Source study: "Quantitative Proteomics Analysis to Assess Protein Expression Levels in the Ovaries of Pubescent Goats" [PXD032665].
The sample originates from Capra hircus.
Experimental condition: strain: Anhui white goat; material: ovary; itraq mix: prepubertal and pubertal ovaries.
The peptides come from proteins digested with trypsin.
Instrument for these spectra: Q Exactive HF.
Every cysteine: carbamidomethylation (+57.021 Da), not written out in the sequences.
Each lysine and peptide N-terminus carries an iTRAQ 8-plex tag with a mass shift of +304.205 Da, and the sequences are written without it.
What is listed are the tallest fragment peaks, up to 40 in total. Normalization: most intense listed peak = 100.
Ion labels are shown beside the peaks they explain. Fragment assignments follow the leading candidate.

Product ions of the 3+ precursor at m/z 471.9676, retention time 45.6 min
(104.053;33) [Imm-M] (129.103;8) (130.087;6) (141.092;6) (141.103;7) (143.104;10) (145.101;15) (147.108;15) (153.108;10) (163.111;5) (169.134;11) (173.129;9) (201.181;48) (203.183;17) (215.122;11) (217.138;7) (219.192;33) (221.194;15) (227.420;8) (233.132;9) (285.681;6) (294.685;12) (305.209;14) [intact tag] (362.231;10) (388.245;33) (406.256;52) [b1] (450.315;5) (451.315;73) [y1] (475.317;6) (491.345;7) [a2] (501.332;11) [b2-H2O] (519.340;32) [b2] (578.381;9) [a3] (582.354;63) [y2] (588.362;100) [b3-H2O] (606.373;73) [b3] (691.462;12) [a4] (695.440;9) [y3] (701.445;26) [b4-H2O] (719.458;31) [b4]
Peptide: TISLIMK
Probability correct: 99%
Molecular formula: C50[13C]14H116N14[15N]2O16S
Calculated monoisotopic mass: 1412.8886 Da
Precursor mass error: -5.4 ppm
Share of listed intensity explained: 63%
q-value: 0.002
Observed mass: 1412.881 Da
Stretches of unproven order: none